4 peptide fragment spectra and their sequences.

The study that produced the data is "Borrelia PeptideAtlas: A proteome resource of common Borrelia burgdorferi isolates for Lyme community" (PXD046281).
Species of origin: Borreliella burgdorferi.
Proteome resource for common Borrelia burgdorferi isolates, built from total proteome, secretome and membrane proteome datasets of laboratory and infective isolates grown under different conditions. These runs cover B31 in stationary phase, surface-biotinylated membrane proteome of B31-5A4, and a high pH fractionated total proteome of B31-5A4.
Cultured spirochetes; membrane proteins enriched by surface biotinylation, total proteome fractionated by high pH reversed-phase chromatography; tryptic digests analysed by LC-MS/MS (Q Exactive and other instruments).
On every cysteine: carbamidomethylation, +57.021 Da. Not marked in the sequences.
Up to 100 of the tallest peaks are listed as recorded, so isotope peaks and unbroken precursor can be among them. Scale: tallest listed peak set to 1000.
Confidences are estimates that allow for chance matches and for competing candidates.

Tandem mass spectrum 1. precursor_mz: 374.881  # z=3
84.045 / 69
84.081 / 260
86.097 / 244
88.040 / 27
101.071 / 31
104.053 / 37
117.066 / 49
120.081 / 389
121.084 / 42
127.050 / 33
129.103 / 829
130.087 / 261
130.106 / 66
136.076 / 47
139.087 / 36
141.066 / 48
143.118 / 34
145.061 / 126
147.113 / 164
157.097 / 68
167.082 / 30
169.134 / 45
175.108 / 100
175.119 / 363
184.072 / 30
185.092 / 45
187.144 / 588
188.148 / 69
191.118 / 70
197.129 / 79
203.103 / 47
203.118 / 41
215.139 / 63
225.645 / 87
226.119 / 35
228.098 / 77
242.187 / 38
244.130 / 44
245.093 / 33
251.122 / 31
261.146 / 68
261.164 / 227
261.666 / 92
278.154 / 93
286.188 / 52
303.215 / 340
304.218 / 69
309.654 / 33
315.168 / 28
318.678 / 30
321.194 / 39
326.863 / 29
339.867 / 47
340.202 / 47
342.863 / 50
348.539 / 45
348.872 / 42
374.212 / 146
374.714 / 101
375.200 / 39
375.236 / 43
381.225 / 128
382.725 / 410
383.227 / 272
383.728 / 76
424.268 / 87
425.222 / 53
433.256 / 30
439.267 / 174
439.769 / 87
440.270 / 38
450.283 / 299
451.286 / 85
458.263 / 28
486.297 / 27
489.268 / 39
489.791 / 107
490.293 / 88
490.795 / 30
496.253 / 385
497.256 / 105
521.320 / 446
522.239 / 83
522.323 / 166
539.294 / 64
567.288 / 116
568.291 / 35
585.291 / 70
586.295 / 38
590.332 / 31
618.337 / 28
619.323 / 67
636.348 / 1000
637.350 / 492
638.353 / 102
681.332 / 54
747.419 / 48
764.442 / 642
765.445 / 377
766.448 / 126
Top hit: (ac)-TTIKDAFKR picked at isotope +1
Probability correct: 0.99
Modified residues: acetylation on the N-terminus; Calculated monoisotopic mass: 1120.6241 Da
Fragment matches:
636.35	y5
764.44	y6
187.14	int TI-CO
637.35	y5 isotope
521.32	y4
382.73	y6++
120.08	F immonium
765.45	y6 isotope
175.12	y1
303.22	y2
450.28	y3
383.23	y6++ isotope
84.08	K-NH3 immonium
86.10	L/I immonium
261.16	y4++
439.27	y7++
522.32	y4 isotope
766.45	y6 2nd isotope
489.79	y8++
638.35	y5 2nd isotope
261.67	y4++ isotope
490.29	y8++ isotope
439.77	y7++ isotope
225.65	y3++
451.29	y3 isotope
197.13	int TI-H2O
383.73	y6++ 2nd isotope
188.15	int TI-CO isotope
304.22	y2 isotope
619.32	y5-NH3
215.14	int TI
286.19	y2-NH3
747.42	y6-NH3
244.13	int KD
121.08	F immonium isotope
440.27	y7++ 2nd isotope
242.19	int IK
318.68	y5++
433.26	y3-NH3
490.80	y8++ 2nd isotope
326.86	y8+++
315.17	int KDA
458.26	int TIKD
618.34	y5-H2O
486.30	b4
88.04	D immonium

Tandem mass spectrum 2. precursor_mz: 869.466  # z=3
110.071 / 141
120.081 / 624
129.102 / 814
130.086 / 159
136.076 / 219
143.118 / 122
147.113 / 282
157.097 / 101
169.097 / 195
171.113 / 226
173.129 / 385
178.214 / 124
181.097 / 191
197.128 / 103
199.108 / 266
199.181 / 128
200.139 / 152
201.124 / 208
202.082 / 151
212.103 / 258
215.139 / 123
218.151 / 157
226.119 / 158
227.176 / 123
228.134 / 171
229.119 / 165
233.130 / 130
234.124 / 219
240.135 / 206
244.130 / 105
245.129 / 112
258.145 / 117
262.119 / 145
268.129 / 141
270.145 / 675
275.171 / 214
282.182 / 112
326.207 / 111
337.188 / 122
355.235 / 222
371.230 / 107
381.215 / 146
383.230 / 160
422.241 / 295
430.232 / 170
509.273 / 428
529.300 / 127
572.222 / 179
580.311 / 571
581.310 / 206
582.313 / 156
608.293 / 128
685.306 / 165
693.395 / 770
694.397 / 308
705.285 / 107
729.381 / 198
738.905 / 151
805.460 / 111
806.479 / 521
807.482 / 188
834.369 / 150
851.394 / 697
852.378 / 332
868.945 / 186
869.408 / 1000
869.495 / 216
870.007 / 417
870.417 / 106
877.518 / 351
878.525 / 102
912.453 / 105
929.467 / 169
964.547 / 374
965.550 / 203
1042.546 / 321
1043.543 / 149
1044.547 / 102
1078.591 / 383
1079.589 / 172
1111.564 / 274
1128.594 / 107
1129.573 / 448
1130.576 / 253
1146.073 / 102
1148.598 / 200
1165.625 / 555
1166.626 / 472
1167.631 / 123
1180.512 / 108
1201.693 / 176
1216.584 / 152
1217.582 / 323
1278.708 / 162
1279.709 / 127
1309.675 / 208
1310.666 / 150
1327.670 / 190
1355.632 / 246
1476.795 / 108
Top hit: DKSVVGN(deam)DLLSPTLSNSAILASFGAK picked at isotope +1
Probability correct: 0.99
Modified residues: deamidation on N7; Calculated monoisotopic mass: 2604.3647 Da
Fragment matches:
129.10	y1-H2O
693.40	y7
120.08	F immonium
580.31	y6
1165.63	y12
806.48	y8
1166.63	y12 isotope
1129.57	b11
509.27	y5
1078.59	y11
964.55	y10
877.52	y9
1042.55	b10
694.40	y7 isotope
422.24	y4
147.11	y1
1111.56	b11-H2O
199.11	int PT
1130.58	b11 isotope
171.11	int PT-CO
275.17	y3
201.12	y2-NH3
1309.68	b13-H2O
581.31	y6 isotope
965.55	y10 isotope
1148.60	y12-NH3
181.10	int PT-H2O
1327.67	b13
807.48	y8 isotope
1079.59	y11 isotope
430.23	b4
929.47	b9
229.12	int DL
1278.71	y13
130.09	y1-NH3
226.12	b2-H2O
218.15	y2
582.31	y6 2nd isotope
200.14	y2-H2O
202.08	int SN
738.91	y15++
1310.67	b13-H2O isotope
1043.54	b10 isotope
199.18	int LL-CO
529.30	b5
1279.71	y13 isotope
215.14	int TL
227.18	int LL
1167.63	y12 2nd isotope
258.15	y3-NH3
244.13	b2
197.13	int TL-H2O
878.53	y9 isotope
1044.55	b10 2nd isotope
157.10	int VG

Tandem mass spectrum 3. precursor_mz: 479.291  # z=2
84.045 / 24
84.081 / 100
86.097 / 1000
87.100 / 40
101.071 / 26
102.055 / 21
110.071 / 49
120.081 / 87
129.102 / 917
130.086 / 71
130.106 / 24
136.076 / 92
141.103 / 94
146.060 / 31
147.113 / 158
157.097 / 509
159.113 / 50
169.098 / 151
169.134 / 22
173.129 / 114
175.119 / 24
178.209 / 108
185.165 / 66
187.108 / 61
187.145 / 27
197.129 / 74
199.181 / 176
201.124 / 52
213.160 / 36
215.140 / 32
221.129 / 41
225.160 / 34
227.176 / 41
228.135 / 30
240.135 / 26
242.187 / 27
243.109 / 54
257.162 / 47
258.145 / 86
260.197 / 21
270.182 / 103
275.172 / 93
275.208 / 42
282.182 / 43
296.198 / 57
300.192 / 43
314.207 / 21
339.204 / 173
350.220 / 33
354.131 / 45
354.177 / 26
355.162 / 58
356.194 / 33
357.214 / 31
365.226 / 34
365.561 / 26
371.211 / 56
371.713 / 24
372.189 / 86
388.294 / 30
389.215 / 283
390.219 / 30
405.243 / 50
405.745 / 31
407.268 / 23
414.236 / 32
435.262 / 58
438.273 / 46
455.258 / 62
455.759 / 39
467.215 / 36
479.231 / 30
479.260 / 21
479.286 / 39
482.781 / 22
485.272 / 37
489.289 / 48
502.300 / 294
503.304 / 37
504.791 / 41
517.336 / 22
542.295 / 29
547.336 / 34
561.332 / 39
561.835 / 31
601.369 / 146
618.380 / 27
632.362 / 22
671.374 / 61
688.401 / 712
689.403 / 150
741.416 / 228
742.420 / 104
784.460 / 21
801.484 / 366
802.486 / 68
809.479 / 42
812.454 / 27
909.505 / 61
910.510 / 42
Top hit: (ac)-IISVINQK picked at isotope +1
Probability correct: 0.90
Modified residues: acetylation on the N-terminus; Calculated monoisotopic mass: 955.5702 Da
Fragment matches:
86.10	L/I immonium
129.10	y1-H2O
688.40	y6
801.48	y7
502.30	y4
389.22	y3
147.11	y1
689.40	y6 isotope
601.37	y5
84.08	K-NH3 immonium
275.17	y2
258.15	y2-NH3
372.19	y3-NH3
130.09	y1-NH3
802.49	y7 isotope
455.26	int VINQ
671.37	y6-NH3
257.16	y2-H2O
300.19	int ISV
282.18	int ISV-H2O
87.10	L/I immonium isotope
503.30	y4 isotope
485.27	y4-NH3
356.19	int INQ
414.24	int SVIN
390.22	y3 isotope
101.07	Q immonium
84.05	Q-NH3 immonium
130.11	y1-H2O isotope
784.46	y7-NH3

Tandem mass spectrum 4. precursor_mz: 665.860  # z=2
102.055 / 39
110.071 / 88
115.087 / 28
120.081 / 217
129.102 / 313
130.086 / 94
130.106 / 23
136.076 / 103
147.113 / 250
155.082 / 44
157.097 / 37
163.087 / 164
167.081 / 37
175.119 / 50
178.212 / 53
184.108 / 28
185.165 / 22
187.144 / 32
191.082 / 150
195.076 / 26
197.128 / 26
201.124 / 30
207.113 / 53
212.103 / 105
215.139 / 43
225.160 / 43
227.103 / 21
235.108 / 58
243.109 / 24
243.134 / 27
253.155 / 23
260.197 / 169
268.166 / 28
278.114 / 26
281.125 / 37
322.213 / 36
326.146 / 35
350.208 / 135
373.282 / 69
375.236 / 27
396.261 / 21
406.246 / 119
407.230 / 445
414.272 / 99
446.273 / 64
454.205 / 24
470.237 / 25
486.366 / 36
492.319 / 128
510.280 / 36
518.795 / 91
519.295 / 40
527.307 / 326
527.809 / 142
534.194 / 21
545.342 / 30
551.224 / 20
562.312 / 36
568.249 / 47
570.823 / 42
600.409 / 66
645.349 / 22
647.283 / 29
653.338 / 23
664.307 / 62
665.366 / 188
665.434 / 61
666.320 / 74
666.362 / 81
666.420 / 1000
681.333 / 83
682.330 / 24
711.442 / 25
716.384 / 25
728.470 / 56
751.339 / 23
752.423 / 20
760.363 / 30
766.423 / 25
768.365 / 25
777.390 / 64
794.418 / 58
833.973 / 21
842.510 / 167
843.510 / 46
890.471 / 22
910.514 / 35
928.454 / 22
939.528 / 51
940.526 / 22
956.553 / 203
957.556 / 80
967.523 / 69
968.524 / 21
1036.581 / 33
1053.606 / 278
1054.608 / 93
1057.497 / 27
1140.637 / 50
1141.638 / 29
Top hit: (ac)-FSPNNQNLLIK picked at isotope +1
Probability correct: 0.90
Modified residues: acetylation on the N-terminus; Calculated monoisotopic mass: 1328.7089 Da
Fragment matches:
527.31	y9++
129.10	y1-H2O
1053.61	y9
147.11	y1
120.08	F immonium
956.55	y8
665.37	parent++
260.20	y2
842.51	y7
527.81	y9++ isotope
130.09	y1-NH3
1054.61	y9 isotope
518.80	y9-NH3++
681.33	int PNNQNL
957.56	y8 isotope
373.28	y3
600.41	y5
728.47	y6
939.53	y8-NH3
1140.64	y10
568.25	int PNNQN
843.51	y7 isotope
570.82	y10++
519.30	y9-NH3++ isotope
486.37	y4
562.31	y10-NH3++
326.15	int PNN
1036.58	y9-NH3
1141.64	y10 isotope
711.44	y6-NH3
470.24	int NQNL
454.21	int PNNQ
682.33	int PNNQNL isotope
130.11	y1-H2O isotope
940.53	y8-NH3 isotope